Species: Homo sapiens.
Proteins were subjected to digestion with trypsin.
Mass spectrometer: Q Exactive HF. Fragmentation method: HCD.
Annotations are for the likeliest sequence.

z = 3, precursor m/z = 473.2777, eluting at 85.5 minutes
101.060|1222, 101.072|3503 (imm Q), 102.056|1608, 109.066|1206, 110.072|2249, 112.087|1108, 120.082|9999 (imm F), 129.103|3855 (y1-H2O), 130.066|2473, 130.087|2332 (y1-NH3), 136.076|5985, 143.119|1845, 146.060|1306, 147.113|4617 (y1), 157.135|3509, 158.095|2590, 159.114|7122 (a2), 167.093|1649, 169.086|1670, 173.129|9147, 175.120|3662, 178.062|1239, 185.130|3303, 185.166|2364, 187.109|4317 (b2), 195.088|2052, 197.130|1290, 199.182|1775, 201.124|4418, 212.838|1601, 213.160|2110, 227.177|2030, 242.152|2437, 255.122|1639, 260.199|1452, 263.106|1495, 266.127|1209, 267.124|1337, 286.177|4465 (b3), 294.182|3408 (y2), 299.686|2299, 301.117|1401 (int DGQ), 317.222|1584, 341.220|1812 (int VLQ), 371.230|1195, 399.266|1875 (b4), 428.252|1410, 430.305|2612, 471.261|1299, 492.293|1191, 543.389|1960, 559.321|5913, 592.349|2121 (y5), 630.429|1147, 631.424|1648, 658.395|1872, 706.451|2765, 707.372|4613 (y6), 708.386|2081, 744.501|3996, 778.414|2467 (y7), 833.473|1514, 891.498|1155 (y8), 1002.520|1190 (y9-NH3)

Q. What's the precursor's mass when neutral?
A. It is 1416.811 Da, since (m/z − 1.00728) × 3 gives that value.

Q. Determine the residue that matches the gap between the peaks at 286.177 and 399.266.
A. The gap amounts to 113.089; the matching residue is leucine or isoleucine (L/I) at residue mass 113.084.

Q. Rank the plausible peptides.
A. SVVLQLADGQIFK, probability 99%

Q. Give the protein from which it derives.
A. Elongator complex protein 1 (ELP1, O95163), residues 568 to 580.

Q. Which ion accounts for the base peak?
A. m/z 120.082, ion imm F, the immonium ion of phenylalanine.

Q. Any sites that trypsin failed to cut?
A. Missed cleavages: none.

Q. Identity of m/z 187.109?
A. The peak at m/z 187.109 is b2: the first 2 residues (SV), charge 1+.